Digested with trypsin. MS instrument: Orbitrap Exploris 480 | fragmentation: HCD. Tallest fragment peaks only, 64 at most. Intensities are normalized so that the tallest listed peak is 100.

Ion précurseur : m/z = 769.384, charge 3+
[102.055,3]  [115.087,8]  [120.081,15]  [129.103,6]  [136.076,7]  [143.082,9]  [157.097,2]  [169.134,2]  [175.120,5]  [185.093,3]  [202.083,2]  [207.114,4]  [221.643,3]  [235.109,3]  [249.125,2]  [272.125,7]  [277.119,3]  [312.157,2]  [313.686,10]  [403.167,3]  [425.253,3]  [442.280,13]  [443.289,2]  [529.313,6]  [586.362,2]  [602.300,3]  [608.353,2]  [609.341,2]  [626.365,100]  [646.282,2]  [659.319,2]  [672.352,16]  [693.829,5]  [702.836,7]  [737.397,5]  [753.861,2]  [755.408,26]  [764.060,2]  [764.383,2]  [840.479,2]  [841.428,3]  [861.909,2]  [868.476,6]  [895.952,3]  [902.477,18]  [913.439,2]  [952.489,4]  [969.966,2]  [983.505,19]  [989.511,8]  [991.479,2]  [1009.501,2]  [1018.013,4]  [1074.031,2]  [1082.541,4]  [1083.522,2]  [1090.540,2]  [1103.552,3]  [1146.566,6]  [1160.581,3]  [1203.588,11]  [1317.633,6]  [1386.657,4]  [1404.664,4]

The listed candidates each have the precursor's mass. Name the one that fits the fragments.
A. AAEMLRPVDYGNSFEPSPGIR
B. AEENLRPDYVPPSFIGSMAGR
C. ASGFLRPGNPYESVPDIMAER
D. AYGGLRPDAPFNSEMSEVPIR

A, that is, AAEMLRPVDYGNSFEPSPGIR. Number of matched b and y ions: 28 for A, 1 for B, 3 for C and 2 for D.

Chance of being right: 99%
Fragment assignments: 175.12: y1, 442.28: y4, 221.64: y4++, 529.31: y5, 626.37: y6, 313.69: y6++, 755.41: y7, 902.48: y8, 989.51: y9, 1103.55: y10, 1160.58: y11, 895.95: y16++, 952.49: y17++, 1018.01: y18++, 1082.54: y19++, 143.08: b2, 272.13: b3, 403.17: b4, 672.35: b6, 868.48: b8, 983.51: b9, 1146.57: b10, 1203.59: b11, 602.30: b11++, 1317.63: b12, 659.32: b12++, 1404.66: b13, 702.84: b13++, 425.25: y4-NH3, 608.35: y6-H2O, 609.34: y6-NH3, 737.40: y7-H2O, 1009.50: y18-NH3++, 1386.66: b13-H2O, 693.83: b13-H2O++, 115.09: a2, 840.48: a8, 157.10: internal PS-CO, 185.09: internal PS, 202.08: internal NS, 207.11: internal SF-CO, 235.11: internal SF, 249.13: internal FE-CO, 277.12: internal FE, 312.16: internal PVD, 646.28: internal PVDYGN, 102.06: imm E, 120.08: imm F, 136.08: imm Y